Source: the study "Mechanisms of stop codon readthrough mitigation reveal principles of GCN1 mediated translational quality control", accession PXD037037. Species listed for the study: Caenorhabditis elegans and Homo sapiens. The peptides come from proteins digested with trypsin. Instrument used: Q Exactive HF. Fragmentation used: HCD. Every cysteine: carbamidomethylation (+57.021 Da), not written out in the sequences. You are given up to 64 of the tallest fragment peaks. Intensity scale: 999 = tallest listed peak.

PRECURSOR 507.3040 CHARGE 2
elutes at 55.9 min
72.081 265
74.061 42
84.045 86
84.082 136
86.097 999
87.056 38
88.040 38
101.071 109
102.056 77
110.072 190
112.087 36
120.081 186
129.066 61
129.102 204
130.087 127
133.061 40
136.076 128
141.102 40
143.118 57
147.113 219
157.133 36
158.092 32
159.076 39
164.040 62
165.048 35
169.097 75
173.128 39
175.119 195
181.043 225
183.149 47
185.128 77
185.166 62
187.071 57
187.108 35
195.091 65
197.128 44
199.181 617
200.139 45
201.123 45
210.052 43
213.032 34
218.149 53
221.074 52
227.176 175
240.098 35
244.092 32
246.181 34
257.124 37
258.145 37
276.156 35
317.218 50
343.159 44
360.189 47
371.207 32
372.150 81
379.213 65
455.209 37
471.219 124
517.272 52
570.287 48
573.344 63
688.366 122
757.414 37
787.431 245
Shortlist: {"LIVDQQVAK": 0.99}
Mods: none
Monoisotopic mass: 1012.5917 Da
Explained intensity: 59%
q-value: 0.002
From protein: GBD/FH3 domain-containing protein (frl-1, A0A7R9SVK3)
Species: Caenorhabditis elegans
Stretches of unproven order: D4-Q6
Peak identities:
72.08 immonium V
84.05 immonium Q-17
84.08 immonium K-17
86.10 immonium L/I
88.04 immonium D
101.07 immonium Q
129.10 y1-18
130.09 y1-17
147.11 y1
199.18 a2
200.14 y2-18
201.12 y2-17
218.15 y2
227.18 b2
244.09 internal DQ
257.12 internal QQ
317.22 y3
343.16 internal VDQ
372.15 internal DQQ
471.22 internal VDQQ
688.37 y6
787.43 y7